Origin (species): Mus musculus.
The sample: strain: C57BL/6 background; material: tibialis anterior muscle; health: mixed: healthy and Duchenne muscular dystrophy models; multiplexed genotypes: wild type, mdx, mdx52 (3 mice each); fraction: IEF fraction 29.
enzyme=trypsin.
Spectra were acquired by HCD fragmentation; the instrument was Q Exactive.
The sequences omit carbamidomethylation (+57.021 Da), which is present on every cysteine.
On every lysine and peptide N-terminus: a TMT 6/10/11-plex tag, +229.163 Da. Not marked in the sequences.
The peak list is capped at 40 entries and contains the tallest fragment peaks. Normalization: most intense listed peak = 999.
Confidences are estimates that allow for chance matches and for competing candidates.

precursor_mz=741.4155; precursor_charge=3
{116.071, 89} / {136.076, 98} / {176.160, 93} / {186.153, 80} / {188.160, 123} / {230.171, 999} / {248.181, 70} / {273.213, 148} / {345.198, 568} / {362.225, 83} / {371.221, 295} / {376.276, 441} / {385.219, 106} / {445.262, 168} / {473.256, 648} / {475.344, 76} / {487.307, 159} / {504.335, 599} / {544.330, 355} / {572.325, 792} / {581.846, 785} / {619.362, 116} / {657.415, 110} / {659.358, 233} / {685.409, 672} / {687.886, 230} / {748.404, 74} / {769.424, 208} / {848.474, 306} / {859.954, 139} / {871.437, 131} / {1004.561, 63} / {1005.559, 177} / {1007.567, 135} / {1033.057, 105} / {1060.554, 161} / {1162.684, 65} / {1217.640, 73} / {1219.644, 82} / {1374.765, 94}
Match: DQVIYPDGKEDQK
Confidence in the match: 99%
Next best: none in contention
Modifications: only the fixed ones; Formula: C90[13C]12H163N20[15N]3O31; Calculated mass: 2221.2199 Da; Protein: ATP-binding cassette sub-family D member 3 (Abcd3, P55096); Observed mass: 2221.225 Da; Residues the ladder does not order: P6-D7, G8-K9
Identified fragments:
imm. Y: 136.08
whole tag: 230.17
b1: 345.20
y1: 376.28
a2: 445.26
b2: 473.26
y2-NH3: 487.31
y2: 504.34
a3: 544.33
b3: 572.33
y6^2+: 581.85
y3: 619.36
a4: 657.42
int DGKE: 659.36
b4: 685.41
y8^2+: 687.89
y4: 748.40
y9^2+: 769.42
b5: 848.47
b11^2+: 859.95
int PDGKED: 871.44
b7: 1060.55
y6: 1162.68
y8: 1374.77